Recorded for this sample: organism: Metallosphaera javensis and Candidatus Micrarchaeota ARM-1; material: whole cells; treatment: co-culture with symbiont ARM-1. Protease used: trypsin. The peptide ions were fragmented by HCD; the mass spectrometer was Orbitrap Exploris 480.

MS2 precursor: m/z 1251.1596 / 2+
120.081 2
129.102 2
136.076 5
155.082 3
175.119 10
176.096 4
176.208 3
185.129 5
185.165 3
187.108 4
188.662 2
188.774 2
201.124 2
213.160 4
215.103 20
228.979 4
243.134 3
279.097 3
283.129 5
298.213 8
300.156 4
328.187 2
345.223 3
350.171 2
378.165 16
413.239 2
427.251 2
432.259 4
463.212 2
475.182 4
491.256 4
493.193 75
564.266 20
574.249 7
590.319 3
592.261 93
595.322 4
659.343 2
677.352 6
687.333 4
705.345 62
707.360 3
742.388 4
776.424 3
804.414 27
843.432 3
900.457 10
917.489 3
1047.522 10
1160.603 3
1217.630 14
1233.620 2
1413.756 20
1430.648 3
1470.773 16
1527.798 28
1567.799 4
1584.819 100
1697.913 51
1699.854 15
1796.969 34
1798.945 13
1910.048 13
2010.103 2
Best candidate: AEYEVIVIGGGPVGLFGTFYSGLR
Probability correct: 99%
Also possible: -
Calculated monoisotopic mass: 2500.3002 Da | Mass error: +1.8 ppm | Intensity explained: 82% | Bond coverage: 18 of 23
Fragment matches: 120.081 = immonium F; 136.076 = immonium Y; 155.082 = int GP; 175.119 = y(1); 185.165 = int VI-CO; 213.160 = int VI; 345.223 = y(3); 432.259 = y(4); 475.182 = b(4)-H2O; 493.193 = b(4); 564.266 = a(5); 574.249 = b(5)-H2O; 592.261 = b(5); 595.322 = y(5); 677.352 = a(6); 687.333 = b(6)-H2O; 705.345 = b(6); 742.388 = y(6); 776.424 = a(7); 804.414 = b(7); 843.432 = y(7); 900.457 = y(8); 917.489 = b(8); 1047.522 = y(9); 1160.603 = y(10); 1217.630 = y(11); 1413.756 = y(13); 1470.773 = y(14); 1527.798 = y(15); 1567.799 = y(16)-NH3; 1584.819 = y(16); 1697.913 = y(17); 1796.969 = y(18); 1910.048 = y(19)